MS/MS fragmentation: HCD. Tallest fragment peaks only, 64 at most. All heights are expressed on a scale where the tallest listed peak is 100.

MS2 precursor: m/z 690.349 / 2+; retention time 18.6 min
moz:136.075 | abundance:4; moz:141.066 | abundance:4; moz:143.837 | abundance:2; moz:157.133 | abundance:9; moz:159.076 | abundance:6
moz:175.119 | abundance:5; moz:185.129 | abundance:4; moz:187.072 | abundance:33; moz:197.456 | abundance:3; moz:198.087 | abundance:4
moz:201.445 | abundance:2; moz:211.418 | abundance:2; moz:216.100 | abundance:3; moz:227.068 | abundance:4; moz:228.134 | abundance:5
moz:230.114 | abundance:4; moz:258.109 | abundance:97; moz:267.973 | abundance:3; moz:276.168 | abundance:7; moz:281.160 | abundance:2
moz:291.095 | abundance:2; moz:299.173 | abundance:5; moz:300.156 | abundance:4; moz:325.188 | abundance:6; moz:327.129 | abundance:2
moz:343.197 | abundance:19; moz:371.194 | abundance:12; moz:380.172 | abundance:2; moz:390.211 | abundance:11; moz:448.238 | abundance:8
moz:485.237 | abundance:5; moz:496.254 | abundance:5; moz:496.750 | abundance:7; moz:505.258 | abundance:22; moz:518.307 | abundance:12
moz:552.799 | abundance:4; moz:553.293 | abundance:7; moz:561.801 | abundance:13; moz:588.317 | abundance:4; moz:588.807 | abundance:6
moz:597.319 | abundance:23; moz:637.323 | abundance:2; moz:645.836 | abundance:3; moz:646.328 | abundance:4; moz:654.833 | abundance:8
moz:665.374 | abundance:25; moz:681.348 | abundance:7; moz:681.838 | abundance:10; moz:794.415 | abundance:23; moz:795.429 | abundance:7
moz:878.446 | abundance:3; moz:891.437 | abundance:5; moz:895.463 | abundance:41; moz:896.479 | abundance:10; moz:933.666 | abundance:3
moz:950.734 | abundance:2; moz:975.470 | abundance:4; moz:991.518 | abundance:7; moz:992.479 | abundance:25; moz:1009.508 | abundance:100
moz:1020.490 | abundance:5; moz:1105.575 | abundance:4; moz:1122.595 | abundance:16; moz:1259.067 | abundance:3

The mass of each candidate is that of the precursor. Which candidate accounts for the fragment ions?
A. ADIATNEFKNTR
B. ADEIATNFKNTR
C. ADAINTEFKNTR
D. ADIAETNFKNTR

C, that is, ADAINTEFKNTR. Count the b and y ions that match: 13 for A, 8 for B, 18 for C and 12 for D.

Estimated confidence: almost certain, 99%
Assigned peaks:
175.119	y1
276.168	y2
390.211	y3
518.307	y4
665.374	y5
794.415	y6
895.463	y7
448.238	y7^2
1009.508	y8
505.258	y8^2
1122.595	y9
561.801	y9^2
597.319	y10^2
654.833	y11^2
187.072	b2
258.109	b3
371.194	b4
485.237	b5
878.446	y7-NH3
992.479	y8-NH3
496.254	y8-H2O^2
496.750	y8-NH3^2
1105.575	y9-NH3
552.799	y9-H2O^2
588.317	y10-H2O^2
588.807	y10-NH3^2
159.076	a2
230.114	a3
343.197	a4
681.348	precursor-H2O^2
681.838	precursor-NH3^2
157.133	int AI-CO
185.129	int AI
198.087	int NT-H2O
216.100	int NT
228.134	int IN
299.173	int AIN
300.156	int DAI